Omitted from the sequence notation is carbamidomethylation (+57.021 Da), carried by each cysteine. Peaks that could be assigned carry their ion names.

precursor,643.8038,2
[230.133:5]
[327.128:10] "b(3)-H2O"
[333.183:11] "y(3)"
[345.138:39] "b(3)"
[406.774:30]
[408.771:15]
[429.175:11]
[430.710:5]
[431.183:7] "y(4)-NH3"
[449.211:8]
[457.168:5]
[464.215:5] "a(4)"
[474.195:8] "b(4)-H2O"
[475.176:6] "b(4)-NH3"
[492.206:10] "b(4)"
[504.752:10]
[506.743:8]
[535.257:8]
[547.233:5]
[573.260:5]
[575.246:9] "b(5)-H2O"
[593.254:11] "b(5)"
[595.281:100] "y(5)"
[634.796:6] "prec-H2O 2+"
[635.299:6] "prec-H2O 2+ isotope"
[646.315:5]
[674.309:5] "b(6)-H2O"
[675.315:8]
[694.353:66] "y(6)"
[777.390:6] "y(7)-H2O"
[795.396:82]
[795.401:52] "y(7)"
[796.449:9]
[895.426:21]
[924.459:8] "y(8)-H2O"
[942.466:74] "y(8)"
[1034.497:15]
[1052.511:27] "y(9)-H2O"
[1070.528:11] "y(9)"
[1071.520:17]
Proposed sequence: TDQFTVFDSAR
Est. probability: 99%
Modifications: none
Molecular formula: C56H83N15O20
Precursor mass error: -0.6 ppm
Cleavages seen: 6 of 10
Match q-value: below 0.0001
Protein match: Membrane alanine aminopeptidase (CCNA_01202, A0A0H3C5Y0)
Position in protein: 651-661
Organism: Caulobacter vibrioides
Observed mass: 1285.593 Da
Specificity: one end was not made by the enzyme

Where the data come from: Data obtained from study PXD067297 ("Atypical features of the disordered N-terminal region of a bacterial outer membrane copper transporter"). The sample comes from Caulobacter vibrioides NA1000. Sample details: strain: NA1000; medium: PYE. Cleavage enzyme: trypsin. Measurements were performed with timsTOF Pro as the instrument.